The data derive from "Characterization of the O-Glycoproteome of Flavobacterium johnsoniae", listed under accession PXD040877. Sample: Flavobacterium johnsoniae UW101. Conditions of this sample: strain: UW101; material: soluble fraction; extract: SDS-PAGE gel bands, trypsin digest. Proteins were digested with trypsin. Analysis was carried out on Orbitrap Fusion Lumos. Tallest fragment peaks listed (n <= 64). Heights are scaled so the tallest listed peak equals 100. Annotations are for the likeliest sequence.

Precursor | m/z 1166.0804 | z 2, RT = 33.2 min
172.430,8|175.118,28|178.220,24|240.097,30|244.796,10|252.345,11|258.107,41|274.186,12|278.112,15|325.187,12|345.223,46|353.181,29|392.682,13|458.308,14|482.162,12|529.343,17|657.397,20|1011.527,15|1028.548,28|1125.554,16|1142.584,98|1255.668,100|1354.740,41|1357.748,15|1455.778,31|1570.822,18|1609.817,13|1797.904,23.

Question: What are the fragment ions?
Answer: 175.12 y1; 274.19 y2; 345.22 y3; 458.31 y4; 529.34 y5; 657.40 y6; 1028.55 y9; 1142.58 y10; 1255.67 y11; 1354.74 y12; 1455.78 y13; 1797.90 y16; 258.11 b2; 1125.55 y10-NH3; 240.10 b2-H2O; 353.18 b3-H2O; 278.11 int YN

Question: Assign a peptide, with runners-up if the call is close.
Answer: {"EQLYNNNTVINQNEQALAVR": 0.99}

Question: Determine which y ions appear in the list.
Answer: y1, y2, y3, y4, y5, y6, y9, y10, y11, y12, y13 and y16.

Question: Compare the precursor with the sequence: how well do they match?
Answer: The calculated m/z equals 1166.0880; accordingly, the error equals -6.5 ppm.